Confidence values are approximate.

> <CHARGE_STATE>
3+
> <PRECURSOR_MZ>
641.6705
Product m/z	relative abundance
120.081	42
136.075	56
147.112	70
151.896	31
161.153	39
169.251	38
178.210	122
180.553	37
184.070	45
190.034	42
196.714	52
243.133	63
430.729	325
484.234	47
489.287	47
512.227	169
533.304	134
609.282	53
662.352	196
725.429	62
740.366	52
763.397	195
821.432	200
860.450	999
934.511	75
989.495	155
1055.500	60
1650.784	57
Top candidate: STHWPVLLEPTESSIAR
P(correct): 0.99
Alternative assignments: nothing close
Molecular formula: C86H135N23O27; Calculated monoisotopic mass: 1921.9898 Da; Intensity explained: 75%; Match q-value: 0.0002; Protein match: PiggyBac transposable element-derived protein 4-like isoform X1 (LOC113494136, A0A7E5VIF9); Residues: 714-730; Protein's organism: Trichoplusia ni; Observed mass: 1921.990 Da
Fragment annotation:
243.13,LE internal
430.73,y8 2+
484.23,a4
512.23,b4
533.30,y5
609.28,b5
662.35,y6
763.40,y7
821.43,b7
860.45,y8
934.51,b8
989.50,y9

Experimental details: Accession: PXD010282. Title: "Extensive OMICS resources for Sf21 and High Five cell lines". Species listed for the study: Spodoptera frugiperda and Trichoplusia ni. Sample conditions: strain: High Five; material: cells; extract: tryptic peptides, high pH reversed-phase prefractionated; method: MaxQuant Andromeda peak list, HCD FTMS. Protein cleavage by trypsin. Fragment m/z values are singly charged equivalents where a charge could be assigned, and as recorded otherwise.